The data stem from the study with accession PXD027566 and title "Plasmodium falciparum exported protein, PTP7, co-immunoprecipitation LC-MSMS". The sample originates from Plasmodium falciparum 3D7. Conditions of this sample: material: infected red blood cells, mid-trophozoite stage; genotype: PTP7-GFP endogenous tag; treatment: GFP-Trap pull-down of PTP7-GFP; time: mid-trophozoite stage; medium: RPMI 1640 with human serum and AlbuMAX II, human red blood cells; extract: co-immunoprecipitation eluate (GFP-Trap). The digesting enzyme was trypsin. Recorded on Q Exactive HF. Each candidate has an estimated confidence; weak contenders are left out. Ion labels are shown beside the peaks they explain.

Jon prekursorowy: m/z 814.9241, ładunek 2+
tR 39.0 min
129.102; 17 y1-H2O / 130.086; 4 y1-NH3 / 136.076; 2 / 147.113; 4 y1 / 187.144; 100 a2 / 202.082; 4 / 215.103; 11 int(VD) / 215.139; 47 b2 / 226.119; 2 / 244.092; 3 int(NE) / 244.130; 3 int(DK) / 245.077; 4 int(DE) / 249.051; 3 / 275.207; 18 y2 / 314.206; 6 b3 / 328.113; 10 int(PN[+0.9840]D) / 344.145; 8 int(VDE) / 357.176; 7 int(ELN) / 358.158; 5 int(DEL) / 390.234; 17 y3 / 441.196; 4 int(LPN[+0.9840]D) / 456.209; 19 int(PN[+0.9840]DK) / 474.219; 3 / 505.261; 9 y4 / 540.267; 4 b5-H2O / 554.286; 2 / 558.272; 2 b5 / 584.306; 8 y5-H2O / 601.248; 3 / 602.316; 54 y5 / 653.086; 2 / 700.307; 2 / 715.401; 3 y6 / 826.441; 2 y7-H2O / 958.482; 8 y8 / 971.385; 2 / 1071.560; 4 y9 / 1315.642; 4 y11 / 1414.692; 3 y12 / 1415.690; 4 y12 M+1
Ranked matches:
- TIVDELNELPN[+0.9840]DKK: 0.99
Formula: C70H117N17O27
Mass error: +1.9 ppm
Share of listed intensity explained: 94%
Cleavages seen: 10 of 13
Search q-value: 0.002
Species: Plasmodium falciparum